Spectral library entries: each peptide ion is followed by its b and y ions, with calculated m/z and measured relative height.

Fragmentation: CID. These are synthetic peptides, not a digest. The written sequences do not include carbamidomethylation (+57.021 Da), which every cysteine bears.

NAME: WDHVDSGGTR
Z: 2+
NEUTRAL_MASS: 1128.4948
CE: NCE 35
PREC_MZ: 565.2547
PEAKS
[175.119,0.020] y1;
[276.167,0.004] y2;
[302.114,0.031] b2;
[327.138,0.004] b5++;
[333.188,0.049] y3;
[370.654,0.014] b6++;
[390.210,0.049] y4;
[399.164,0.015] b7++;
[414.702,1.000] y8++;
[427.675,0.021] b8++;
[439.172,0.133] b3;
[472.215,0.139] y9++;
[477.242,0.228] y5;
[478.199,0.059] b9++;
[538.241,0.257] b4;
[592.269,0.420] y6;
[653.268,0.095] b5;
[691.337,0.256] y7;
[740.300,0.037] b6;
[828.396,0.150] y8;
[854.343,0.005] b8;
[943.423,0.048] y9;
[955.390,0.015] b9

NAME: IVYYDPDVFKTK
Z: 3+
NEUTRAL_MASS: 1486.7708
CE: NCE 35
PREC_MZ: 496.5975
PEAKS
[147.113,0.001] y1;
[213.160,0.108] b2;
[248.160,0.001] y2;
[262.166,0.001] y4++;
[311.700,0.003] y5++;
[369.213,0.001] y6++;
[376.223,0.014] b3;
[376.255,0.014] y3;
[417.740,0.070] y7++;
[475.253,0.022] y8++;
[523.324,0.007] y4;
[539.286,0.003] b4;
[556.785,0.056] y9++;
[622.392,0.005] y5;
[638.316,1.000] y10++;
[654.313,0.029] b5;
[671.340,0.001] b11++;
[687.851,0.103] y11++;
[737.419,0.001] y6;
[751.366,0.001] b6;
[834.472,0.029] y7;
[866.393,0.004] b7;
[949.499,0.007] y8;
[965.461,0.001] b8;
[1112.530,0.001] b9;
[1112.562,0.001] y9

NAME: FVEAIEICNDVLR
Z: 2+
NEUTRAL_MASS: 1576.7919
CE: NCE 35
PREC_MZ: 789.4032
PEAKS
[247.144,0.046] b2;
[288.203,0.071] y2;
[376.187,0.065] b3;
[387.271,0.047] y3;
[388.690,0.008] y6++;
[445.232,0.004] y7++;
[447.224,0.232] b4;
[502.298,0.081] y4;
[509.753,0.004] y8++;
[560.308,0.239] b5;
[566.295,0.022] y9++;
[601.814,0.007] y10++;
[616.341,0.192] y5;
[666.335,0.180] y11++;
[689.350,0.337] b6;
[715.869,0.022] y12++;
[776.372,0.719] y6;
[802.435,0.172] b7;
[889.456,0.529] y7;
[962.465,0.094] b8;
[1018.499,1.000] y8;
[1076.508,0.034] b9;
[1131.583,0.253] y9;
[1191.535,0.040] b10;
[1202.620,0.145] y10;
[1290.604,0.085] b11;
[1331.662,0.076] y11;
[1403.688,0.098] b12;
[1430.731,0.003] y12

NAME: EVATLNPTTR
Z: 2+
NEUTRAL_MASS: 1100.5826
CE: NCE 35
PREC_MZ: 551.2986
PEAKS
[175.119,0.010] y1;
[229.118,0.064] b2;
[276.167,0.024] y2;
[300.155,0.033] b3;
[351.201,0.011] y6++;
[377.214,0.016] y3;
[401.725,0.104] y7++;
[437.243,0.170] y8++;
[474.267,0.924] y4;
[486.777,0.028] y9++;
[514.287,0.114] b5;
[588.310,1.000] y5;
[628.330,0.079] b6;
[701.394,0.352] y6;
[725.383,0.003] b7;
[802.442,0.175] y7;
[826.430,0.005] b8;
[873.479,0.299] y8;
[927.478,0.005] b9;
[972.547,0.001] y9

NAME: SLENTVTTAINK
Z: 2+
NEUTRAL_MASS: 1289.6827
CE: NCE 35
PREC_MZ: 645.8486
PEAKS
[201.123,0.157] b2;
[261.156,0.546] y2;
[324.190,0.003] y6++;
[330.166,0.164] b3;
[374.240,0.357] y3;
[424.248,0.010] y8++;
[444.209,0.156] b4;
[445.277,0.518] y4;
[481.269,0.017] y9++;
[545.257,0.696] b5;
[545.791,0.696] y10++;
[546.325,0.850] y5;
[602.333,0.069] y11++;
[644.325,0.001] b6;
[647.372,0.009] y6;
[745.373,0.147] b7;
[746.441,1.000] y7;
[846.420,0.117] b8;
[847.488,0.486] y8;
[917.457,0.179] b9;
[961.531,0.681] y9;
[1030.542,0.335] b10;
[1090.574,0.575] y10;
[1144.584,0.135] b11;
[1203.658,0.001] y11

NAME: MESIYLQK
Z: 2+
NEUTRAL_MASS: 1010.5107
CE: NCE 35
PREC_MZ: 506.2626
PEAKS
[147.113,0.009] y1;
[261.090,0.350] b2;
[275.171,0.031] y2;
[276.163,0.012] y4++;
[348.122,0.065] b3;
[376.221,0.011] y6++;
[388.255,0.066] y3;
[440.742,0.015] y7++;
[461.206,0.085] b4;
[551.319,0.221] y4;
[624.270,0.024] b5;
[664.403,0.100] y5;
[737.354,0.023] b6;
[751.435,1.000] y6;
[865.412,0.039] b7;
[880.477,0.149] y7